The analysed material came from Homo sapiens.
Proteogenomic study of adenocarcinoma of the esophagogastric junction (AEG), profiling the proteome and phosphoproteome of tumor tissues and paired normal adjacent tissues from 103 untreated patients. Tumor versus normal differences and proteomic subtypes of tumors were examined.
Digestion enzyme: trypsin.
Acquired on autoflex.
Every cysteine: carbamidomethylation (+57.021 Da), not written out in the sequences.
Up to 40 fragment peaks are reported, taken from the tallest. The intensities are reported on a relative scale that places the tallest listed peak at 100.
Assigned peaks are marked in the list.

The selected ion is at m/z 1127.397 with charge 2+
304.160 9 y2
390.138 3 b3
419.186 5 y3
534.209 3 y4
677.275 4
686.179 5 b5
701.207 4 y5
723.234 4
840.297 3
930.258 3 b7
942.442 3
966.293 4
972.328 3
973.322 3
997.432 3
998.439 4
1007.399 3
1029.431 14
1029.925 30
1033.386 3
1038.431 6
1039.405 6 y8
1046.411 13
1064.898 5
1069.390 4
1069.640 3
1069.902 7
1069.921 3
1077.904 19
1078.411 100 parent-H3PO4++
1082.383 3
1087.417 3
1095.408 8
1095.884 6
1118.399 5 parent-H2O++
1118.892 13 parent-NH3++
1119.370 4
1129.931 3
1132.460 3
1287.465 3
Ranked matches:
* M[Oxidation]QNT[Phospho]DDEERPQLS[Phospho]DDER	0.99
PTMs: oxidation on M1, phosphorylation on T4 and phosphorylation on S13
Chemical formula: C80H130N26O44P2S
Monoisotopic mass: 2252.7930 Da
Matched intensity: 47%
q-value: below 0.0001
Observed mass: 2252.779 Da
Residues the ladder does not order: M1-N3, T4-D5, D6-E7, E8-R9, P10-L12, E16-R17